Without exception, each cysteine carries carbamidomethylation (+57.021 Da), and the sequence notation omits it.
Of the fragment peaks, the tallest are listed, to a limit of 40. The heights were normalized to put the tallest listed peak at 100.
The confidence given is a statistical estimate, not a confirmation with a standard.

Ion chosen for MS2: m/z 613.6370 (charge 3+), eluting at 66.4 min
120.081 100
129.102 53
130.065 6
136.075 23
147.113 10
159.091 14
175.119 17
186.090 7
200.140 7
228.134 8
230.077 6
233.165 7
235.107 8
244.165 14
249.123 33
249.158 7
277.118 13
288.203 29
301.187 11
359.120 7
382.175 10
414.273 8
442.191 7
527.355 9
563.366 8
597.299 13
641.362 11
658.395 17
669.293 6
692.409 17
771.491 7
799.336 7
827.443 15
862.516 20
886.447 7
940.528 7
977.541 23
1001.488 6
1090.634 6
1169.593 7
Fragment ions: {"120.081": "imm(F)", "175.119": "y1", "200.140": "y3-NH3++", "228.134": "internal-NL", "230.077": "internal-ND", "249.123": "a2", "277.118": "b2", "359.120": "internal-END", "563.366": "y4", "692.409": "y5", "862.516": "y7", "977.541": "y8", "1090.634": "y9"}
Leading candidate: FENDENLDGIEFIKR
Certainty: almost certain
Calculated monoisotopic mass: 1837.8846 Da
Explained intensity: 45%
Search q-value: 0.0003
Taxon: Fervidobacterium pennivorans
Observed mass: 1837.889 Da
Order not shown by the fragments: F1-E2, N3-N6, G9-I10, F12-K14

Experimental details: The origin of the sample is Fervidobacterium pennivorans DSM 9078. Recorded for this sample: strain: DSM 9078; genome: CP003260. Digestion protease: trypsin. The data come from Orbitrap Exploris 480.